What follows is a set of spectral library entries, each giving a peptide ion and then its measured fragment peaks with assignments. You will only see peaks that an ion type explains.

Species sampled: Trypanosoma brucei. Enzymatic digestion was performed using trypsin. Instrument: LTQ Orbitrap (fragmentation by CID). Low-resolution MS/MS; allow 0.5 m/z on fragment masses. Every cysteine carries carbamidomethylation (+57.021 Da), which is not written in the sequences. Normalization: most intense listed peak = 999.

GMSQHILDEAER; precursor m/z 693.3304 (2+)
```
* 375.18[151] <y3>
* 486.29[214] <y4-H2O>
* 491.75[354] <y8²⁺>
* 504.26[952] <y4>
* 505.37[125] <y4 M+1>
* 513.29[70] <a5>
* 541.21[340] <b5>
* 556.09[92] <y9²⁺>
* 590.36[110] <y10-H2O²⁺>
* 599.51[745] <y10²⁺>
* 619.42[567] <y5>
* 620.44[125] <y5 M+1>
* 636.32[113] <b6-H2O>
* 654.29[659] <b6>
* 655.25[220] <b6 M+1>
* 664.99[69] <y11²⁺>
* 684.30[164] <prec-H2O²⁺>
* 732.32[999] <y6>
* 733.44[425] <y6 M+1>
* 767.38[188] <b7>
* 768.29[47] <b7 M+1>
* 845.41[820] <y7>
* 846.53[277] <y7 M+1>
* 865.32[52] <b8-NH3>
* 882.42[744] <b8>
* 883.50[172] <b8 M+1>
* 982.51[759] <y8>
* 983.56[313] <y8 M+1>
* 993.52[53] <b9-H2O>
* 1011.47[124] <b9>
* 1012.47[46] <b9 M+1>
* 1082.47[89] <b10>
* 1110.57[48] <y9>
* 1197.50[74] <y10>
* 1211.67[82] <b11>
* 1212.49[79] <b11 M+1>
```
ID confidence: 99%

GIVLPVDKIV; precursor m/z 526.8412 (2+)
```
* 270.14[29] <b3>
* 355.06[32] <a4>
* 383.32[159] <b4 or y7-H2O²⁺>
* 468.34[622] <b9²⁺>
* 670.32[165] <y6>
* 694.20[79] <b7>
* 783.31[110] <y7>
* 822.34[321] <b8>
* 935.51[999] <b9>
* 936.59[68] <b9 M+1>
```
ID confidence: 85%

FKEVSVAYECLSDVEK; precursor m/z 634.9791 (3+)
```
* 425.78[258] <y7²⁺>
* 490.16[519] <y4>
* 491.24[138] <y4 M+1>
* 527.17[129] <b9²⁺>
* 560.24[168] <y5-NH3>
* 571.96[733] <y9²⁺>
* 607.64[506] <y10²⁺ or b10²⁺>
* 690.32[690] <y6 or b6>
* 707.23[221] <b12²⁺>
* 761.38[479] <b7>
* 765.14[471] <b13²⁺>
* 850.32[999] <y7>
* 851.47[284] <y7 M+1>
* 924.58[341] <b8>
* 979.39[263] <y8>
* 980.38[178] <y8 M+1>
* 1142.55[129] <y9>
```
ID confidence: 99%

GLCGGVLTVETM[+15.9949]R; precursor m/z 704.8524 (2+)
```
* 423.35[194] <y3>
* 544.19[408] <b6>
* 552.39[805] <y4>
* 619.85[327] <y11²⁺>
* 639.40[198] <b7-H2O>
* 640.39[81] <b7-H2O M+1>
* 651.29[643] <y5>
* 652.20[141] <y5 M+1>
* 657.23[357] <b7>
* 658.09[82] <b7 M+1>
* 740.41[299] <b8-H2O>
* 752.40[857] <y6>
* 753.36[231] <y6 M+1>
* 758.39[122] <b8>
* 857.31[289] <b9>
* 858.45[86] <b9 M+1>
* 865.41[999] <y7>
* 866.48[364] <y7 M+1>
* 968.38[73] <b10-H2O>
* 1078.58[543] <y10>
* 1079.52[138] <y10 M+1>
```
ID confidence: 99%

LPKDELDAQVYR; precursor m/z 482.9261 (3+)
```
* 175.10[83] <y1>
* 338.32[473] <y2>
* 348.96[186] <b6²⁺>
* 376.33[80] <y6²⁺>
* 406.23[230] <b7²⁺>
* 437.23[964] <y3>
* 438.30[262] <y3 M+1>
* 441.70[424] <b8²⁺>
* 454.37[71] <b4>
* 555.46[603] <b10²⁺>
* 565.41[546] <y4>
* 566.61[124] <y4 M+1>
* 583.34[96] <b5>
* 618.83[150] <y10²⁺>
* 636.38[211] <y5>
* 637.48[65] <y5 M+1>
* 667.60[999] <y11²⁺>
* 696.45[164] <b6>
* 697.51[87] <b6 M+1>
* 751.28[108] <y6>
* 811.36[176] <b7>
* 812.44[79] <b7 M+1>
```
ID confidence: 99%